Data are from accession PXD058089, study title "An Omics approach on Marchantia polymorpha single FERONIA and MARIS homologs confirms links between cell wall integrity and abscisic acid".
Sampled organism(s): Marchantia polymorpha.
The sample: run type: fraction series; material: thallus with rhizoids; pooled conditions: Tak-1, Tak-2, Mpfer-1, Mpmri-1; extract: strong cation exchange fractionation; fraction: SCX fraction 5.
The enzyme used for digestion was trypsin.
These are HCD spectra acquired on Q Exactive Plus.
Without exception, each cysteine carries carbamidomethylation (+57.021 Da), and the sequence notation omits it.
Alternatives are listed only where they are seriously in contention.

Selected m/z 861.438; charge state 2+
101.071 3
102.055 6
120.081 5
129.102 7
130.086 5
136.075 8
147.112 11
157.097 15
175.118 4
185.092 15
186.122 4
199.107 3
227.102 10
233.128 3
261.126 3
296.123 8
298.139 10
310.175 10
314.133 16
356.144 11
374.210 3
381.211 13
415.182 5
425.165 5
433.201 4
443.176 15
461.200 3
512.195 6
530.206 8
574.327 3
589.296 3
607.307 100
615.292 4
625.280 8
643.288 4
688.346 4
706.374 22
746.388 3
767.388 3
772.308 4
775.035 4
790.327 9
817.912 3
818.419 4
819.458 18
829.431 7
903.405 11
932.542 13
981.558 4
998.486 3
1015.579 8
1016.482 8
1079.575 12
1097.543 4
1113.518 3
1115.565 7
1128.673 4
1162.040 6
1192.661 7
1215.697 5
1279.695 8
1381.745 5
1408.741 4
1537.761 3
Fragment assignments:
147.112 y1+ +K
310.175 y2+ +Y
381.211 y3+ +A
607.307 y5+ +PE
706.374 y6+ +V
819.458 y7+ +L
932.542 y8+ +I
1079.575 y9+ +M[Oxidation]
1192.661 y10+ +L
1279.695 y11+ +S
1408.741 y12+ +E
817.912 y14++ +PE
185.092 b2+ +SP
314.133 b3+ +E
443.176 b4+ +E
530.206 b5+ +S
643.288 b6+ +L
790.327 b7+ +M[Oxidation]
903.405 b8+ +I
1115.565 b10+ +LV
129.102 y1-H2O+
130.086 y1-NH3+
589.296 y5-H2O+
1015.579 y9-CH4SO+
1215.697 y11-CH4SO+
296.123 b3-H2O+
425.165 b4-H2O+
512.195 b5-H2O+
625.280 b6-H2O+
772.308 b7-H2O+
998.486 b9-H2O+
1097.543 b10-H2O+
157.097 a2+
415.182 a4+
615.292 a6+
829.431 parent-CH4SO++
199.107 int PE-CO
227.102 int PE
261.126 int LM[Oxidation]
298.139 int PEA
356.144 int PEE
374.210 int LM[Oxidation]I
461.200 int PEAY
102.055 imm E
136.075 imm Y
818.419 y14++ isotope
Best hit: SPEESLM[Oxidation]ILVPEAYK (secure)
Matched intensity: 86%
Backbone bonds with an ion: 13 of 14
Source protein: glutamate synthase (ferredoxin) (AXG93_3217s1470, A0A176VWF3)
Residues: 417-431
Taxon: Marchantia polymorpha
Order taken from the database: P11-E12